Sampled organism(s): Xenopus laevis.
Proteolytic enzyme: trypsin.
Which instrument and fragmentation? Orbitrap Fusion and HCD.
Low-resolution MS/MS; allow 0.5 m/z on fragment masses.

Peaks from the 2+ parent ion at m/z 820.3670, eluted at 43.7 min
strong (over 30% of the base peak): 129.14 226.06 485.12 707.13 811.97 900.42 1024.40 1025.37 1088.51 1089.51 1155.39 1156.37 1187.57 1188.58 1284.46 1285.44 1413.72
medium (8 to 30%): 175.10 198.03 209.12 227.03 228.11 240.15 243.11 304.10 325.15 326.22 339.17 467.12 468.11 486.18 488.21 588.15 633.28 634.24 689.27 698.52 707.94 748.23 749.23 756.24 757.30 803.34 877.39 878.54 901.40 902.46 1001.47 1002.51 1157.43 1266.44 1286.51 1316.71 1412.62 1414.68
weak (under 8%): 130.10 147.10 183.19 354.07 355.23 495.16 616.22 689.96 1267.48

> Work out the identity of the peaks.
y(1) 175.10; y(2) 304.10; b(3)-NH3 339.17; b(4)-H2O 467.12; b(4) 485.12; b(8)-H2O++ 495.16; a(5) 588.15; y(5) 633.28; y(5) 13C 634.24; y(11)++ 707.13; y(6) 748.23; y(7) 877.39; y(7) 13C 878.54; y(8) 1024.40; y(9) 1155.39; y(9) 13C 1156.37; y(10)-H2O 1266.44; y(10) 1284.46; y(10) 13C 1285.44; y(11) 1412.62

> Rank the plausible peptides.
(+42.01)-ANKEMFEDTVEER (99%)

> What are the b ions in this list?
b4.

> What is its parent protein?
Histone-binding protein RBBP7 (rbbp7, Q8AVH1), residues 2 to 14.